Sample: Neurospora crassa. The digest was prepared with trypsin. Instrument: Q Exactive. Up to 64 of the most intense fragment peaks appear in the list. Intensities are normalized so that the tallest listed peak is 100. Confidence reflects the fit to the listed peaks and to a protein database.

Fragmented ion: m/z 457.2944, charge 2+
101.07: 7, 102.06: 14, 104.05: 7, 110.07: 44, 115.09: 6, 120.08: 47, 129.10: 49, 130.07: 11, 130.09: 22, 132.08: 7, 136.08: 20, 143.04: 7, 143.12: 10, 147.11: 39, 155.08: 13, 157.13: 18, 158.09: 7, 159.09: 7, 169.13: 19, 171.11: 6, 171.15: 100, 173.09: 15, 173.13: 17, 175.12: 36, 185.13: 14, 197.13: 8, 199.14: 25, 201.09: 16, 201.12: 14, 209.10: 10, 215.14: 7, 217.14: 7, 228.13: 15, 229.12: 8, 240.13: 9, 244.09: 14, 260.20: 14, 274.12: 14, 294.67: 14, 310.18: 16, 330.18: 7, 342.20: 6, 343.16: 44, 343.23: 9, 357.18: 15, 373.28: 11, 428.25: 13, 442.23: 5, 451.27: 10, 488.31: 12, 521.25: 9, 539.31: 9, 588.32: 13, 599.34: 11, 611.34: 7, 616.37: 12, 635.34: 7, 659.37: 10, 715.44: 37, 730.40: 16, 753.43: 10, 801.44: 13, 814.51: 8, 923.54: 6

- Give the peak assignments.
  imm Q at 101.07; y1-H2O at 129.10; y1-NH3 at 130.09; y1 at 147.11; a2 at 171.15; b2 at 199.14; y2 at 260.20; internal DLL at 342.20; internal VQD at 343.16; internal QDL at 357.18; y3 at 373.28; internal VVQD at 442.23; y4 at 488.31; y5-NH3 at 599.34; y5 at 616.37; y6 at 715.44; y7 at 814.51

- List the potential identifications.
  - VVVQDLLK	good, 90%

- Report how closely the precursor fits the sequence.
  Calculation gives m/z 457.2895, hence an error of +10.7 ppm.

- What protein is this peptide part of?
  Replication factor C subunit 5 (B14D6.460, Q8X082), residues 106 to 113.

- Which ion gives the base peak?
  The peak at m/z 171.15 comes from a2, that is, the first 2 residues (VV), charge 1+, minus CO.

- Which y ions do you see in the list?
  y1, y2, y3, y4, y5, y6 and y7.